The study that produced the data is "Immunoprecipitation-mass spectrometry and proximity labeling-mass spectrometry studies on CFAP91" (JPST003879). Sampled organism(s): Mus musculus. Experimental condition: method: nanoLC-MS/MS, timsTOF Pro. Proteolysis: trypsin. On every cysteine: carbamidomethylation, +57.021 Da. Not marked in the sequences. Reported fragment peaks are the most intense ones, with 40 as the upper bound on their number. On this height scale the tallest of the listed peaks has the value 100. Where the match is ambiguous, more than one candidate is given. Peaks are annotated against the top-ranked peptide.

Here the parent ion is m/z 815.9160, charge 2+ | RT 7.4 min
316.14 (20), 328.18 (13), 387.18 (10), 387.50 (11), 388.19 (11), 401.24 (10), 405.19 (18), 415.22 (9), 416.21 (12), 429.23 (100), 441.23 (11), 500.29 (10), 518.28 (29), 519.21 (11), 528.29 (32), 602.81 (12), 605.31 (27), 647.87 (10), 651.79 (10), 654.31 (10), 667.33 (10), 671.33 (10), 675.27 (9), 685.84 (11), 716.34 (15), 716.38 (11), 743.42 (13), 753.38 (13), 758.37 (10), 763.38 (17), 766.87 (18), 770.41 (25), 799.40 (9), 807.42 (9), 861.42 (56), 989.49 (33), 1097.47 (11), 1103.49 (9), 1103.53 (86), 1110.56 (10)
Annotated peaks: 405.19: y3, 518.28: y4, 605.31: y5, 861.42: y7, 989.49: y8, 1103.53: y9, 316.14: b3, 429.23: b4, 528.29: b5, 770.41: b7, 387.18: y3-18, 716.34: y6-17, 753.38: b7-17, 401.24: a4, 807.42: p-17^2
Candidate peptides:
1. VTDLVNQQQSLEEK [0.99]
Modified residues: none
Molecular formula: C68H115N19O27
Precursor mass error: -2.2 ppm
Matched intensity: 64%
Bonds covered: 8 of 13
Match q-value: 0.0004
Species: Mus musculus
Stretches of unproven order: V1-D3, E12-K14